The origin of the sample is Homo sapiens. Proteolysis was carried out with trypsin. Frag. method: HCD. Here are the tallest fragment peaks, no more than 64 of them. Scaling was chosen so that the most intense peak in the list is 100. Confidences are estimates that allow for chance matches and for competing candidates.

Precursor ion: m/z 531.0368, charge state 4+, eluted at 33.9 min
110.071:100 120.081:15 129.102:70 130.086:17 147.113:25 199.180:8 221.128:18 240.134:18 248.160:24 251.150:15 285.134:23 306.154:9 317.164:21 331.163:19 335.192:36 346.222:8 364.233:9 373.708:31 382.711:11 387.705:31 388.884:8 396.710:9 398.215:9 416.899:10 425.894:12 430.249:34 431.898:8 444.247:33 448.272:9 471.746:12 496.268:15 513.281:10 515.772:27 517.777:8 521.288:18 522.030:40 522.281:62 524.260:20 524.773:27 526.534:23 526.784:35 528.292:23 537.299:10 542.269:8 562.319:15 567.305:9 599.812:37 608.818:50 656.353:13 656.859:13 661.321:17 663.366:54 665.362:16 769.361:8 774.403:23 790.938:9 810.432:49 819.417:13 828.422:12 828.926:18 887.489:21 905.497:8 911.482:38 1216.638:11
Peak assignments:
- 147.113: y1 +K
- 248.160: y2 +T
- 335.192: y3 +S
- 448.272: y4 +I
- 562.319: y5 +N
- 663.366: y6 +T
- 810.432: y7 +F
- 911.482: y8 +T
- 524.773: y9++ +H
- 1216.638: y11 +PA
- 608.818: y11++
- 665.362: y12++ +I
- 542.269: b4
- 396.710: b6++ +HL
- 905.497: b7 +I
- 537.299: b9++ +PA
- 656.353: b11++ +HT
- 129.102: y1-H2O
- 130.086: y1-NH3
- 515.772: y9-H2O++
- 599.812: y11-H2O++
- 240.134: b2-H2O
- 524.260: b4-H2O
- 661.321: b5-H2O
- 331.163: b5-H2O++
- 774.403: b6-H2O
- 387.705: b6-H2O++
- 887.489: b7-H2O
- 444.247: b7-H2O++
- 528.292: b9-H2O++
- 828.422: b14-H2O++
- 526.534: precursor-H2O++++
- 526.784: precursor-NH3++++
- 251.150: int. HL
- 285.134: int. FH
- 306.154: int. PAH
- 364.233: int. HLI
- 110.071: immonium H
- 120.081: immonium F
- 656.859: b11++ 13C
- 828.926: b14-H2O++ 13C
Sequence: EKFHHLIPAHTFTNISTK
Confidence: almost certain
Other possibilities: none close
Elemental formula: C98H149N27O26 | Theoretical neutral mass: 2120.1167 Da | Bonds covered: 12 of 17 | Protein: Endonuclease/exonuclease/phosphatase family domain-containing protein 1 (EEPD1, Q7L9B9) | Location: 464-481 | Organism: Homo sapiens | Measured neutral mass: 2120.118 Da